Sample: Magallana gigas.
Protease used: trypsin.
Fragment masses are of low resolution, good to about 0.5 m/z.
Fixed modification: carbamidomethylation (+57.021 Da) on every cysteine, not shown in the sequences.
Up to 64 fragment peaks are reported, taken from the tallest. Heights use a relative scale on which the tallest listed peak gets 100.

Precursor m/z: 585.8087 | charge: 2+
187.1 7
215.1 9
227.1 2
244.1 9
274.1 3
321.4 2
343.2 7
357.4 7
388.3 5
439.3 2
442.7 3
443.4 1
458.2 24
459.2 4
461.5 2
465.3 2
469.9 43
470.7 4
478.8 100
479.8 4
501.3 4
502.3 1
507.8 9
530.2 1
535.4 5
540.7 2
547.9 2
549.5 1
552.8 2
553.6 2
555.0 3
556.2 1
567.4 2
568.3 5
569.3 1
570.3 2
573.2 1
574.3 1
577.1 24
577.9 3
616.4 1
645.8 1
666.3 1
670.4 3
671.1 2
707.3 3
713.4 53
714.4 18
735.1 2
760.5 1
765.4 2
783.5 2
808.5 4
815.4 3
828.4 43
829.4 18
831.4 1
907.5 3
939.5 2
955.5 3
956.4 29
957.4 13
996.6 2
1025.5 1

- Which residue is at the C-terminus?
  Arginine, written R.

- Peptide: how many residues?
  A total of 10 residues.

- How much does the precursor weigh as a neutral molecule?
  Evaluating 2 × (m/z − 1.00728) gives 1169.603 Da.

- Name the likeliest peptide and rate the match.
  TLQDPDLNVR [99%]

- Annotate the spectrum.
  187.1 [a2+] | 215.1 [b2+] | 274.1 [y2+] | 343.2 [b3+] | 357.4 [y6++] | 388.3 [y3+] | 458.2 [b4+] | 459.2 [b4+ M+1] | 469.9 [y8-H2O++] | 478.8 [y8++] | 501.3 [y4+] | 502.3 [y4+ M+1] | 535.4 [y9++] | 577.1 [p-H2O++] | 670.4 [b6+] | 713.4 [y6+] | 714.4 [y6+ M+1] | 828.4 [y7+] | 829.4 [y7+ M+1] | 939.5 [y8-NH3+] | 956.4 [y8+] | 957.4 [y8+ M+1]

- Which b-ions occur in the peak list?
  b2, b3, b4 and b6.

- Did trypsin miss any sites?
  Missed cleavages: none.

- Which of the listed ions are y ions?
  y2, y3, y4, y6, y7, y8 and y9.